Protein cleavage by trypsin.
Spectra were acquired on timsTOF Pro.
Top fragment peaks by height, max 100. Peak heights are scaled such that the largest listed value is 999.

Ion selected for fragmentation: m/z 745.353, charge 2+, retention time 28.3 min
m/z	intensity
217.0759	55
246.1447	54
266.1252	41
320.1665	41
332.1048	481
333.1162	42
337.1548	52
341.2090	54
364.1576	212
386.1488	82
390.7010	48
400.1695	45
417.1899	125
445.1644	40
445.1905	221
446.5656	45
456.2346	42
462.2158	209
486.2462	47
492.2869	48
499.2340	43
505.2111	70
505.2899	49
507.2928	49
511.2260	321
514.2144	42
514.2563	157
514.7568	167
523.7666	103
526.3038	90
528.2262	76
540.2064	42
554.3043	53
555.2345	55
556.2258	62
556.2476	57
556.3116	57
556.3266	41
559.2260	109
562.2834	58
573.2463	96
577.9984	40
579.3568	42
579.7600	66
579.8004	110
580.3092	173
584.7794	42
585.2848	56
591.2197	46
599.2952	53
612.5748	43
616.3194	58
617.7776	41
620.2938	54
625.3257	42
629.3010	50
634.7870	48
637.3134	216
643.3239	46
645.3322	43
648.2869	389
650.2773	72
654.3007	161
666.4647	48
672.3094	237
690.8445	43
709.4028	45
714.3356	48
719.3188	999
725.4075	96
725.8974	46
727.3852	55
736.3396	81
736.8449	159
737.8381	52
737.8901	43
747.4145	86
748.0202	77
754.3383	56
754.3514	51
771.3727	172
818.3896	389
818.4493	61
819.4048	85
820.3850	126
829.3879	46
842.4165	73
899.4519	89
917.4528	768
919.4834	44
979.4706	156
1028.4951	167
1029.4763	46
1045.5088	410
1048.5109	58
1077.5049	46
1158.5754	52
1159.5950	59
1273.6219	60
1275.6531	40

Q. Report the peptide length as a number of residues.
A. 13 residues.

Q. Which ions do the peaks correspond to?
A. 364.1576 is y3, 511.2260 is y4, 648.2869 is y5, 719.3188 is y6, 818.3896 is y7, 917.4528 is y8, 1045.5088 is y9, 579.8004 is y10++, 1273.6219 is y11, 637.3134 is y11++, 217.0759 is b2, 332.1048 is b3, 445.1905 is b4, 573.2463 is b5, 672.3094 is b6, 771.3727 is b7, 842.4165 is b8, 979.4706 is b9, 1028.4951 is y9-NH3, 555.2345 is b5-H2O, 654.3007 is b6-H2O, 754.3514 is b7-NH3, 634.7870 is b11-H2O++, 417.1899 is a4, 736.3396 is parent-H2O++, 736.8449 is parent-NH3++

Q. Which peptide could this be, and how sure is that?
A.
#1 SEDLQVVAHFC(cam)GK 0.99